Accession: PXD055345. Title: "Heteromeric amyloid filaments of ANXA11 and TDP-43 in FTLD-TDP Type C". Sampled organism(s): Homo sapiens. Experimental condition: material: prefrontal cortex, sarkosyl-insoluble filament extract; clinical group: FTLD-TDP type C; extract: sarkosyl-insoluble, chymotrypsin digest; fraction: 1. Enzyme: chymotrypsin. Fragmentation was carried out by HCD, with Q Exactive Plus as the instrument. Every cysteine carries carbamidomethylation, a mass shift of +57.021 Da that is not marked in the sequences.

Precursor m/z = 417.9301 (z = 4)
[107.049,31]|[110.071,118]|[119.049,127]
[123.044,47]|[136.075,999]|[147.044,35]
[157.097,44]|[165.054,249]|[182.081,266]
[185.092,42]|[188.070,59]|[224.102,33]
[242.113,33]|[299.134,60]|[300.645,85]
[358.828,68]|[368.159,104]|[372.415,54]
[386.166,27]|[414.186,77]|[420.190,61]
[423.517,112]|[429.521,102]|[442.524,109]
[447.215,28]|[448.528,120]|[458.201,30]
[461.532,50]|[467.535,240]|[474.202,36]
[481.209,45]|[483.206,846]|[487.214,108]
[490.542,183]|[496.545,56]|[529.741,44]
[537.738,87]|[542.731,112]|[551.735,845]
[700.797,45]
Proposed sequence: GRDRDYSDHPSGGSY, probability 99%
PTMs: none
Chemical formula: C68H97N23O27
Precursor error: -0.7 ppm
Share of listed intensity explained: 72%
Observed mass: 1667.691 Da
Order not shown by the fragments: G1-D5, Y6-D8, P10-S11
Interpreted peaks:
110.071: immonium H
136.075: immonium Y
157.097: int(PS-CO)
182.081: y1
185.092: int(PS)
224.102: int(PSG-H2O)
242.113: int(PSG)
299.134: int(PSGG)
300.645: b5++
368.159: b9+++
386.166: int(PSGGS)
429.521: b11+++
448.528: b12+++
467.535: b13+++
474.202: b8-H2O++
483.206: b8++
496.545: b14+++
542.731: b9-H2O++
551.735: b9++
700.797: b13++